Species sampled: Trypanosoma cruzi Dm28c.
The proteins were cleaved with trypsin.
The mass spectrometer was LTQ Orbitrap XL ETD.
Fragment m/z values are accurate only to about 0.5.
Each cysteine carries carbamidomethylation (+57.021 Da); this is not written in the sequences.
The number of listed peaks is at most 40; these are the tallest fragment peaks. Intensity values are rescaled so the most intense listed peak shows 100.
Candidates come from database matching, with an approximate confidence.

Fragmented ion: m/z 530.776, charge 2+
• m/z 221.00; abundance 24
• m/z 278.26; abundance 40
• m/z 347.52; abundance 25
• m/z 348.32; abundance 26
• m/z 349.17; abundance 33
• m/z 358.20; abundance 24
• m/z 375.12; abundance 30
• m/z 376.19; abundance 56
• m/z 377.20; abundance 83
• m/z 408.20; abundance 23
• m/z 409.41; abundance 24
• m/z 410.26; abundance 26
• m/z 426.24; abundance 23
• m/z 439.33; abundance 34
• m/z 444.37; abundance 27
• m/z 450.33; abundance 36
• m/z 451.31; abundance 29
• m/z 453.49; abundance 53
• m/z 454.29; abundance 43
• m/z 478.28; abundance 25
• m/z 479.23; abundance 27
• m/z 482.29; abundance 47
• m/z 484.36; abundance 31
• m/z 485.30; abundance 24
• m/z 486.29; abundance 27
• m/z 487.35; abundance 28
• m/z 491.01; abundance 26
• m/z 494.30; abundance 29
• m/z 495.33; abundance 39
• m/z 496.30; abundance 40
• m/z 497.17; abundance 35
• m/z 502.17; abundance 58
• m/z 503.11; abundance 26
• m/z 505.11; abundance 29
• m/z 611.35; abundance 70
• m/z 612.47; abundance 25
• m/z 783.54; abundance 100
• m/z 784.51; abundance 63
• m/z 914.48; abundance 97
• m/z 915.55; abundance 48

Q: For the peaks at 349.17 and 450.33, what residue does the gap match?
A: They sit 101.16 apart, and that matches threonine (T) (residue mass 101.05).

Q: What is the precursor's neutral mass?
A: 1059.537 Da; that is (m/z − 1.00728) times 2.

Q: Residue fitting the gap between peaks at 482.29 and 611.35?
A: Peak-to-peak difference 129.06; matches glutamate (E), residue mass 129.04.

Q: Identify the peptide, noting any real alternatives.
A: RVPEETAMK
Match probability: 99%

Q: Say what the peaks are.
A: {"278.26": "y(2)", "349.17": "y(3)", "450.33": "y(4)", "482.29": "b(4)", "611.35": "b(5)", "612.47": "b(5) isotope", "783.54": "b(7)", "784.51": "b(7) isotope", "914.48": "b(8)", "915.55": "b(8) isotope"}

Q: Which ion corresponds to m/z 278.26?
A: m/z 278.26 is identified as y(2), representing the last 2 residues (MK), charge 1+.